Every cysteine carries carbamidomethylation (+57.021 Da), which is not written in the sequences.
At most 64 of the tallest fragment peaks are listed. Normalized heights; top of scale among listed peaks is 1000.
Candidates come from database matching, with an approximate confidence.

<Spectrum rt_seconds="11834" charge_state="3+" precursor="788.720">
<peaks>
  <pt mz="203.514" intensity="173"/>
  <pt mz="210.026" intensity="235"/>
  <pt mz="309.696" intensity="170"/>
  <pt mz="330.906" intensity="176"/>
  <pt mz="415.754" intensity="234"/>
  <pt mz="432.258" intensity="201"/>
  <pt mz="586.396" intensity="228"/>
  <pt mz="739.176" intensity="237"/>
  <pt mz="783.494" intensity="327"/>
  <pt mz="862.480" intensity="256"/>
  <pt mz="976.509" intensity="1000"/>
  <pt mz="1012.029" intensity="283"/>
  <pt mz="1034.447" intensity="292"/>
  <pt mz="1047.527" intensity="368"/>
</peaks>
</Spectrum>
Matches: {"WDTCAVEAVLTAAGGTLTDISGR": 0.60, "something else": 0.40}
Precursor neutral mass: 2363.138 Da
Peak assignments:
y4+	432.258
y8+	862.480
y10+	976.509
y11+	1047.527

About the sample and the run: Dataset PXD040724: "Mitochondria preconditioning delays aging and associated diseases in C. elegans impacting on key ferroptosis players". The analysed material came from Caenorhabditis elegans. About 4000 worms per sample lysed with a TissueLyser II, in-solution tryptic digestion, micro-SPE clean-up, LC-MS/MS on a Q Exactive. Sample conditions: material: whole worms; extract: tryptic digest of worm lysate. Digest: trypsin. Spectra from Q Exactive.